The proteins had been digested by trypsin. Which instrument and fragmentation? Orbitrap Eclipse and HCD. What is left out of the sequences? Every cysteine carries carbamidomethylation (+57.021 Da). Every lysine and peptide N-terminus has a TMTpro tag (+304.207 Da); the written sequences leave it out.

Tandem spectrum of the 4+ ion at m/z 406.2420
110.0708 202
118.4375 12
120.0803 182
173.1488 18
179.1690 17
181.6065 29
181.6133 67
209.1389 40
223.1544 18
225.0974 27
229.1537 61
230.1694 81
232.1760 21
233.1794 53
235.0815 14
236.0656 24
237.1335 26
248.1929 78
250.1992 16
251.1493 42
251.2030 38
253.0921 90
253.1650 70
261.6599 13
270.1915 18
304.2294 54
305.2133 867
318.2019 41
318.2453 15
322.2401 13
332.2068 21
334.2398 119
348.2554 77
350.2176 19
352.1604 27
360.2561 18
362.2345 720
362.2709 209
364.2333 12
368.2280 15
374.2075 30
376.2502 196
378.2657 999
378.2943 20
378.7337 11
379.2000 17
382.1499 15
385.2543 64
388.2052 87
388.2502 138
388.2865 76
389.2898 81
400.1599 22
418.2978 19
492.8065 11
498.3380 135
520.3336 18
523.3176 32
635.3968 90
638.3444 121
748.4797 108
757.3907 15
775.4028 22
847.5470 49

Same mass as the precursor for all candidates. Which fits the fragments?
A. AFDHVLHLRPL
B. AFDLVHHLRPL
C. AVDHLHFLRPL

A fits best.

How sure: confident
Explained peaks:
  110.0708 Imm-H
  120.0803 Imm-F
  229.1537 y(2)
  305.2133 cleaved tag
  318.2019 y(5)^2
  348.2554 a(1)
  350.2176 int(HVL)
  352.1604 int(DHV)
  364.2333 int(LHL)
  368.2280 y(3)-NH3
  376.2502 b(1)
  379.2000 b(4)-H2O^2
  385.2543 y(3)
  388.2052 b(4)^2
  400.1599 int(FDH)
  492.8065 y(8)^2
  498.3380 y(4)
  520.3336 int(LHLR)
  523.3176 b(2)
  635.3968 y(5)
  638.3444 b(3)
  748.4797 y(6)
  757.3907 b(4)-H2O
  775.4028 b(4)
  847.5470 y(7)